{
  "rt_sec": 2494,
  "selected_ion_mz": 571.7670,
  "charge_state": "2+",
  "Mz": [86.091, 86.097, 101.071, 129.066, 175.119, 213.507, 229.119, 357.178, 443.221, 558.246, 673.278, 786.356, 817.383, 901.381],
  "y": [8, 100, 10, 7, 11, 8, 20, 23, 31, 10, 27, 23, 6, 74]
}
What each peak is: 86.097 imm L/I, 101.071 a2, 129.066 b2, 175.119 y1, 229.119 internal-ID, 357.178 b4, 443.221 y3, 558.246 y4, 673.278 y5, 786.356 y6, 901.381 y7
ID: GAIDIDDHMR
Probability: 0.99
Modifications: none
Formula: C46H75N15O17S
Explained intensity: 94%

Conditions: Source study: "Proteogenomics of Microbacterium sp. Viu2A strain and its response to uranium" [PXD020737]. Biological source: Microbacterium sp. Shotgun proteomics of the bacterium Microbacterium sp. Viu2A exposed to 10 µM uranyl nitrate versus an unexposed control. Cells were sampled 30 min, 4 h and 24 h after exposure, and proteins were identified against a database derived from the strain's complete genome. Enzymatic digestion was performed using trypsin. Source instrument: Q Exactive HF.